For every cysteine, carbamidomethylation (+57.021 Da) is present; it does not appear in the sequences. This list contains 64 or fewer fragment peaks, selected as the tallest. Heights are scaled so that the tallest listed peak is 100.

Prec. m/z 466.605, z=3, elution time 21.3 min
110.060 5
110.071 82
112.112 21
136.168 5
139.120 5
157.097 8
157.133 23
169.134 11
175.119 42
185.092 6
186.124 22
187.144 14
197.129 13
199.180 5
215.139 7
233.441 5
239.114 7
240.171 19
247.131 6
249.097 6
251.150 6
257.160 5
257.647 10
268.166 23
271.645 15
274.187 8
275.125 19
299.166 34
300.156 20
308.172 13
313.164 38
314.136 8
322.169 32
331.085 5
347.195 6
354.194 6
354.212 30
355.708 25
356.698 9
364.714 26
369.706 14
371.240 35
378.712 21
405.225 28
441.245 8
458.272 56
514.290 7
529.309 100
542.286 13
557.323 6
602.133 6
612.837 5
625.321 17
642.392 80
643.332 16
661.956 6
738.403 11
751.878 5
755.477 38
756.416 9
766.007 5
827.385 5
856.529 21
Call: [Delta:H(2)C(2)]-IQHHTLLASPVR [0.90]
Share of listed intensity explained: 77%
From protein: Alpha-2-macroglobulin (A2M, Q7SIH1)
Position in protein: 699-710
Species: Bos taurus
Stretches of unproven order: I1-Q2
What each peak is: 175.119 y1, 274.187 y2, 371.240 y3, 186.124 y3++, 458.272 y4, 529.309 y5, 642.392 y6, 755.477 y7, 856.529 y8, 268.166 b2, 405.225 b3, 542.286 b4, 271.645 b4++, 643.332 b5, 322.169 b5++, 756.416 b6, 378.712 b6++, 514.290 b9++, 257.160 y2-NH3, 354.212 y3-NH3, 441.245 y4-NH3, 625.321 b5-H2O, 313.164 b5-H2O++, 738.403 b6-H2O, 369.706 b6-H2O++, 112.112 a1, 240.171 a2, 157.097 internal SP-CO, 169.134 internal PV-CO, 185.092 internal SP, 187.144 internal TL-CO, 197.129 internal PV, 215.139 internal TL, 239.114 internal HT, 247.131 internal HH-CO, 275.125 internal HH, 110.071 imm H

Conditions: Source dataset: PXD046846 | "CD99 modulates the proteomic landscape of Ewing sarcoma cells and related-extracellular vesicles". The sample was prepared from Homo sapiens. Recorded for this sample: strain: TC-71; material: extracellular vesicles from cell culture medium; health: Ewing sarcoma; medium: IMDM with 10% vesicle-depleted fetal bovine serum; time: 24 h conditioning; extract: RIPA lysate, tryptic digest. Enzyme: trypsin. These spectra were measured on Q Exactive.